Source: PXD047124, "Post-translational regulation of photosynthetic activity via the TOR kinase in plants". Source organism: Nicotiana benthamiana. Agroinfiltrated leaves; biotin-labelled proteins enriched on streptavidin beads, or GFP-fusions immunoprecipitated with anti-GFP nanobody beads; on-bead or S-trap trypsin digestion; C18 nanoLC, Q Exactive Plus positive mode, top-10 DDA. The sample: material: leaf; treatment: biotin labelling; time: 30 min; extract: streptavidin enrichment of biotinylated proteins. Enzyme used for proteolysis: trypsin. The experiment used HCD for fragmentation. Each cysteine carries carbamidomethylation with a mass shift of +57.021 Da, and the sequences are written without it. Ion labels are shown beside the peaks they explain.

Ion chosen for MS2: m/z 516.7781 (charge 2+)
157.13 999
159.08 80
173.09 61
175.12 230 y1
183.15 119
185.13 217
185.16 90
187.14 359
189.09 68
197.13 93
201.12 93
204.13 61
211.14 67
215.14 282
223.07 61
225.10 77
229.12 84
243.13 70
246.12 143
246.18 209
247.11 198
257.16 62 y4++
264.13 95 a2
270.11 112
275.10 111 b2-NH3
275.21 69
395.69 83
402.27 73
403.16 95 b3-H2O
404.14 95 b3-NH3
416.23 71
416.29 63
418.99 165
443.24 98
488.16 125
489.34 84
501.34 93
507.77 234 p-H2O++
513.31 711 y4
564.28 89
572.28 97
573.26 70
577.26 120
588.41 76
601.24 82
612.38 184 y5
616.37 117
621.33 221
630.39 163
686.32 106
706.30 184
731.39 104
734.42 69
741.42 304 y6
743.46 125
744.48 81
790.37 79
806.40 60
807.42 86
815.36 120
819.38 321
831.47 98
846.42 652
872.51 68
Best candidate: QYEVPLQR (near certain, 98%)
Modified residues: none
Calculated mass: 1031.5400 Da
Error: +1.6 ppm
Bonds covered: 4 of 7
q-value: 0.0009
Neutral mass: 1031.542 Da
Order not fixed by the main ion series: Q1-Y2, P5-Q7